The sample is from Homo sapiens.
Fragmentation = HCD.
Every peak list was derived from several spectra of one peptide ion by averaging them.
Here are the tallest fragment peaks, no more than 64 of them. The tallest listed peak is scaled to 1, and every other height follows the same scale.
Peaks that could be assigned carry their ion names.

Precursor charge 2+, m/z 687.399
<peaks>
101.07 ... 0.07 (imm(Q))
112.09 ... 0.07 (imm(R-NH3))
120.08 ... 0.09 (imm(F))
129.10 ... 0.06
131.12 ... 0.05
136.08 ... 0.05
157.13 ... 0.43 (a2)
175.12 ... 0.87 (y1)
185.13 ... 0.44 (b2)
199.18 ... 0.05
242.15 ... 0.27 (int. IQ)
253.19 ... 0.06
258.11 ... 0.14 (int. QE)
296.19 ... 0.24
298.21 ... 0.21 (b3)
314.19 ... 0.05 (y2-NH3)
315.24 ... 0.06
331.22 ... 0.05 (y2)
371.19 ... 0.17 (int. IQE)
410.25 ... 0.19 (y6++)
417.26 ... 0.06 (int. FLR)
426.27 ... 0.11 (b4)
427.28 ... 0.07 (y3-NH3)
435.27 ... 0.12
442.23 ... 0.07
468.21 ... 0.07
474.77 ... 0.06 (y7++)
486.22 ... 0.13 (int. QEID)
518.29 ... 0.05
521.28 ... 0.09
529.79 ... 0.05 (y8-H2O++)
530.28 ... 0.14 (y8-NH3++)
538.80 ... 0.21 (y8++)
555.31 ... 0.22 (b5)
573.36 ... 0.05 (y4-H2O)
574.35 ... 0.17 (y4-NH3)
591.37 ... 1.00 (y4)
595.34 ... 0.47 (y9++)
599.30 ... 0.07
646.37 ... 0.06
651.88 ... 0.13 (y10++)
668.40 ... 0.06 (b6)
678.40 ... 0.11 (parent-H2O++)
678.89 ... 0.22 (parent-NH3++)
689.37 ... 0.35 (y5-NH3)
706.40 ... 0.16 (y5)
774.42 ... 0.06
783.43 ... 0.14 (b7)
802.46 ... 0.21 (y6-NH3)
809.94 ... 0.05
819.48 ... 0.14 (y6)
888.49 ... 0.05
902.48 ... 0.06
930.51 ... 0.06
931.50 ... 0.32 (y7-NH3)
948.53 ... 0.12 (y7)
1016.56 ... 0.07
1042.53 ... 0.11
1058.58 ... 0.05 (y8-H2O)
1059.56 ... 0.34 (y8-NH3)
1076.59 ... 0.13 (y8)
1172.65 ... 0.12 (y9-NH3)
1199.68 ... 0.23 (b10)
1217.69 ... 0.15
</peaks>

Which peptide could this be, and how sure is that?
ALIQEIDFLRR
Est. probability: 0.99
Lower-ranked matches: none

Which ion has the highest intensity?
Ion: y4. m/z: 591.37. Corresponds to the last 4 residues (FLRR), charge 1+.

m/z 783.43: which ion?
The peak at m/z 783.43 is the ion b7, which here means the first 7 residues (ALIQEID), charge 1+.